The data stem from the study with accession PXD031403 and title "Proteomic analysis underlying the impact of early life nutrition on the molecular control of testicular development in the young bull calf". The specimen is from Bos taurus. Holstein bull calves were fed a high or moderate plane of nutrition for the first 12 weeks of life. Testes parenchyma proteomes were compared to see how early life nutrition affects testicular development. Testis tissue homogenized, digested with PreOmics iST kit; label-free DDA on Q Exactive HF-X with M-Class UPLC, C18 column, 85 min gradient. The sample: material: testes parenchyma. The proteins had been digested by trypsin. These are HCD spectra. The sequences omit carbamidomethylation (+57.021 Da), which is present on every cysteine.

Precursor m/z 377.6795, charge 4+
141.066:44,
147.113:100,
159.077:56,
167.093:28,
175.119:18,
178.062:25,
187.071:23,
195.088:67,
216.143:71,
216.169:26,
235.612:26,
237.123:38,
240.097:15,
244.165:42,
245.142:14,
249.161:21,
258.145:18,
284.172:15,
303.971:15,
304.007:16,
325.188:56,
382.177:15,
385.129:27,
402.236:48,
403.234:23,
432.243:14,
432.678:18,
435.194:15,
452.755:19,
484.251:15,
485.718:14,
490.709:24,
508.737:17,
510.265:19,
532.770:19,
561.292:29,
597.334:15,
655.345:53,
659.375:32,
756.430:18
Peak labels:
147.11 → y1
159.08 → a2
187.07 → b2
284.17 → y2
452.76 → y8(2+)
484.25 → y4
532.77 → y9(2+)
597.33 → y5
Sequence: GEEQCGHLIEAHK
Estimated confidence: 99%
Modified residues: only the fixed ones; Error: +0.2 ppm; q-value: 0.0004; Order not shown by the fragments: G1-E2, E3-Q4, G6-L8, E10-A11